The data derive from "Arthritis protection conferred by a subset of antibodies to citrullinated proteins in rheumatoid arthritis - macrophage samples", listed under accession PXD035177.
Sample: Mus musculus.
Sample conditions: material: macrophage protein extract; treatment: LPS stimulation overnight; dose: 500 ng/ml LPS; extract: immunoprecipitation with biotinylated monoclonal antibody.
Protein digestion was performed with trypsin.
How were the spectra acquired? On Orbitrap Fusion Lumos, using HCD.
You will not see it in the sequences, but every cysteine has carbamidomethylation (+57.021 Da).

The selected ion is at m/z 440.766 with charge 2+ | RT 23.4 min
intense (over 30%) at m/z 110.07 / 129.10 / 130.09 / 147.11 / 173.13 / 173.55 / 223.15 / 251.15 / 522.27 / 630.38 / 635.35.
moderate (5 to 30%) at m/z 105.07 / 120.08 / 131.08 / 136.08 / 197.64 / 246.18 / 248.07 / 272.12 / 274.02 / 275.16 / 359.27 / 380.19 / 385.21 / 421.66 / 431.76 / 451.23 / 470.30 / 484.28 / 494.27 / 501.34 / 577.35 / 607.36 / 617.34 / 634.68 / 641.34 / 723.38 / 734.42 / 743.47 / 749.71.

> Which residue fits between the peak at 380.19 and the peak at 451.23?
The gap equals 71.04 and corresponds to alanine (A), which has a residue mass of 71.04.

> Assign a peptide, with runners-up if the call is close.
HLEAALVK - 99%

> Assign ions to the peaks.
immonium H 110.07
y1-H2O 129.10
y1-NH3 130.09
y1 147.11
a2 223.15
y2 246.18
b2 251.15
internal-EAA 272.12
y3 359.27
b3 380.19
internal-LEAA 385.21
precursor-H2O 2+ 431.76
b4 451.23
a5 494.27
y5 501.34
b5 522.27
a6 607.36
b6-H2O 617.34
y6 630.38
b6 635.35
b7 734.42
y7 743.47

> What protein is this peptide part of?
Serine/arginine repetitive matrix protein 2 (Srrm2, Q8BTI8), residues 44 to 51.